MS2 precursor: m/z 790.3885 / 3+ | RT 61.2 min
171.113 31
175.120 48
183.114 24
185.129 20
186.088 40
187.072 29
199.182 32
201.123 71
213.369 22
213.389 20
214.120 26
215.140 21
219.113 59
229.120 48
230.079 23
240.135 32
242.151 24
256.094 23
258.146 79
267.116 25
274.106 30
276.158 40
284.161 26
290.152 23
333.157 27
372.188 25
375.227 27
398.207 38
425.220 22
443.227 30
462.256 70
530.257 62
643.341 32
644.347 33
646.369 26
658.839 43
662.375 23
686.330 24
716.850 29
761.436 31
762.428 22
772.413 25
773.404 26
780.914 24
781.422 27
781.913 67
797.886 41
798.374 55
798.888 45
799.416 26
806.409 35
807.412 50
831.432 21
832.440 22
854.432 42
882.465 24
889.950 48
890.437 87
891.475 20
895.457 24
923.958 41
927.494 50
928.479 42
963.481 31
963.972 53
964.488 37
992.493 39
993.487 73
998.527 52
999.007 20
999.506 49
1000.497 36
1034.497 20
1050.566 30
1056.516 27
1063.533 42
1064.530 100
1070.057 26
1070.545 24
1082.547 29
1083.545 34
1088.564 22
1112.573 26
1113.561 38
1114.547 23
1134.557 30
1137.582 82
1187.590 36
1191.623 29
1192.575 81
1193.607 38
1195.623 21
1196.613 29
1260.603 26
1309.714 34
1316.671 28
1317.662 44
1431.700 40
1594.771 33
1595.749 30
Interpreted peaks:
276.158 y2
375.227 y3
462.256 y4
662.375 y6
927.494 y8
998.527 y9
1112.573 y10
1316.671 y12
658.839 y12(2+)
1431.700 y13
1594.771 y14
797.886 y14(2+)
854.432 y15(2+)
889.950 y16(2+)
963.481 y17(2+)
999.007 y18(2+)
258.146 b3
372.188 b4
443.227 b5
772.413 y7-H2O
773.404 y7-NH3
240.135 b3-H2O
425.220 b5-H2O
1034.497 b10-H2O
290.152 int(AFA)
333.157 int(NAF)
999.506 y18(2+) M+1
First choice: TGVNAFALYDGFNAHQTVSVEK at M+1
How sure: medium
Alternative assignments: -

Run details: This one is from Maribacter sp. MAR_2009_72. Experimental condition: strain: MAR_2009_72 (DSM 29384); material: cells; medium: HaHa_100V with 0.3 g/L casamino acids; treatment: galactose; dose: 2 g/L; time: harvest at OD600 0.25. Protease used: trypsin. These are HCD spectra acquired on Q Exactive HF.